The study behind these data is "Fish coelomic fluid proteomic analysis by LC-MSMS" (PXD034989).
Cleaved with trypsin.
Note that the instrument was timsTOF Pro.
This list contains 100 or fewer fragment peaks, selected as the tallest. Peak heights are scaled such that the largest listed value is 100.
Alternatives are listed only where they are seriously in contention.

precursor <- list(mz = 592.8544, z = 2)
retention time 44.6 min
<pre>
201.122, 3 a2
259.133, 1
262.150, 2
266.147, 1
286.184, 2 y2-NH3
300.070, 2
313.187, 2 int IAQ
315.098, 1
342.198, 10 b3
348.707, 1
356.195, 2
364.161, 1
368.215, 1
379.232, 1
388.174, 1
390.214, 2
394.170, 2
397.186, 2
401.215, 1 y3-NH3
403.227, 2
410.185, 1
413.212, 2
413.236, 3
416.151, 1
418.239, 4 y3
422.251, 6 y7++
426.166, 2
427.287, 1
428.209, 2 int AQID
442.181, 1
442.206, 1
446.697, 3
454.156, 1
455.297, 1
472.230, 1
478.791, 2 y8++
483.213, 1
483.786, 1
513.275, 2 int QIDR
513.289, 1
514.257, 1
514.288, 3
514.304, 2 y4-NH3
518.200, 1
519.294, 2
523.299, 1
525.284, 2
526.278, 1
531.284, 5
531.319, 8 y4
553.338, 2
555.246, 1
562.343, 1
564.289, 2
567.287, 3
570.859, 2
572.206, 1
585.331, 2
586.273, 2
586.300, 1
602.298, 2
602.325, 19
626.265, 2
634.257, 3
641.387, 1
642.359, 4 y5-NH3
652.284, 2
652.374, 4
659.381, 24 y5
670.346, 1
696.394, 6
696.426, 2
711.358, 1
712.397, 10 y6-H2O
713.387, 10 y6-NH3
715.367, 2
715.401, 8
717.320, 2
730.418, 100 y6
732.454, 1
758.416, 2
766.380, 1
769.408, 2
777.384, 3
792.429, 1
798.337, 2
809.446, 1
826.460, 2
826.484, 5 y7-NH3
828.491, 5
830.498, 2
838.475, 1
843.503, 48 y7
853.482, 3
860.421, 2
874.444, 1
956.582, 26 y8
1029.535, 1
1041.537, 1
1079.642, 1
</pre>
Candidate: DILIAQIDRK
Estimated probability: 50%
Other contenders: DIIIAQIDRK [50%]
These differ only by I and L, which have the same mass.